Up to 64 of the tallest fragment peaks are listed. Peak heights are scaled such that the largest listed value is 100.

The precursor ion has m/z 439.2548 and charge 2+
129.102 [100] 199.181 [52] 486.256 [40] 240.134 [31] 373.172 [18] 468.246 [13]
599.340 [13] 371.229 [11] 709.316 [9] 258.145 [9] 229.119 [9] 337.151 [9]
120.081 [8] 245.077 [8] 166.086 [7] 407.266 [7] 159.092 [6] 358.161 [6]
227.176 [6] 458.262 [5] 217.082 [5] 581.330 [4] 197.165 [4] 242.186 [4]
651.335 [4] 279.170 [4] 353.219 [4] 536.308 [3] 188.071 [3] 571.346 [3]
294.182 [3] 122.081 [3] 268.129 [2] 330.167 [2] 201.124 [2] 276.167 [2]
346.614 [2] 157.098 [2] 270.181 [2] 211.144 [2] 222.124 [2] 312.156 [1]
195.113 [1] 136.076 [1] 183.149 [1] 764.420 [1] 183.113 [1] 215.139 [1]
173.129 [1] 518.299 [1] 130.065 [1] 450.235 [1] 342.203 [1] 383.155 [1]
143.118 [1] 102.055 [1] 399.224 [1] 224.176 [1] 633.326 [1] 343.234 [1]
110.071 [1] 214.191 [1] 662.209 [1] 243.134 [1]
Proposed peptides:
  IIDEKIF (confidence 50%)
  LIDEKIF (confidence 50%)
Matched peaks for the first candidate: 102.055: imm E, 120.081: imm F, 166.086: y1, 199.181: a2, 227.176: b2, 279.170: y2, 342.203: b3, 353.219: internal-EKI-H2O, 358.161: internal-IDE, 371.229: internal-EKI, 373.172: internal-DEK, 407.266: y3, 486.256: internal-IDEK, 518.299: y4-H2O, 536.308: y4, 571.346: a5, 581.330: b5-H2O, 599.340: b5, 633.326: y5-H2O, 651.335: y5, 764.420: y6

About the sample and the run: Sample: Caenorhabditis elegans. Experimental condition: strain: syp-4::ha(ie29); gfp::cosa-1(meIs8); genotype: HA-tagged SYP-4, GFP-tagged COSA-1; material: meiotic nuclei from germline; time: young adult (48 hours after L1); medium: peptone-enriched nematode growth medium with E. coli OP50; treatment: bait: anti-HA antibody (SYP-4::HA); extract: anti-HA immunoprecipitation, in-gel digestion. Protease for the digest: chymotrypsin.